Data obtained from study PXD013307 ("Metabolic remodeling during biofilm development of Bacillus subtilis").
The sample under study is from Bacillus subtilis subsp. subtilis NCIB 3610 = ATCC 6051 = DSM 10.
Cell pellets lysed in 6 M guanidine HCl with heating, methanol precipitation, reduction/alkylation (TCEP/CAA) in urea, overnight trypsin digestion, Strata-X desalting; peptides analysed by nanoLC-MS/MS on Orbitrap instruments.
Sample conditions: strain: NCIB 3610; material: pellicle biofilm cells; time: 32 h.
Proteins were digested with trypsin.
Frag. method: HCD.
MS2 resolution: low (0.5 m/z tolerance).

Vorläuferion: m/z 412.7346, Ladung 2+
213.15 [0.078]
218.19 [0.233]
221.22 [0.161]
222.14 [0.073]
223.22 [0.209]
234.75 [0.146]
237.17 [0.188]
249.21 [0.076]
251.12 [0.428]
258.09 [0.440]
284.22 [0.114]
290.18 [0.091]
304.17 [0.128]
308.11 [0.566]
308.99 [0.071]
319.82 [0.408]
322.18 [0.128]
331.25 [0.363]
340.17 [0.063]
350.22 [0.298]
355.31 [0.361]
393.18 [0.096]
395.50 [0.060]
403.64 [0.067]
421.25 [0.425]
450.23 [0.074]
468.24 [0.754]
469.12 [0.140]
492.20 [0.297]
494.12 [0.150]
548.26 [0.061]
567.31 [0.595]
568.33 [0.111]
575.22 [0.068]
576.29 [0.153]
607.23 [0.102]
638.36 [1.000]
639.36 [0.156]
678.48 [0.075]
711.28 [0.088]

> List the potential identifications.
  DAAVHLAK (99%)

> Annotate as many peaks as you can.
218.19 = y2, 234.75 = y4²⁺, 258.09 = b3, 284.22 = y5²⁺, 304.17 = b6²⁺, 319.82 = y6²⁺, 331.25 = y3, 355.31 = y7²⁺, 403.64 = precursor-H2O²⁺, 450.23 = y4-H2O, 468.24 = y4, 469.12 = y4 13C, 494.12 = b5, 567.31 = y5, 568.33 = y5 13C, 607.23 = b6, 638.36 = y6, 639.36 = y6 13C, 678.48 = b7

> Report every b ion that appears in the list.
b3, b5, b6 and b7.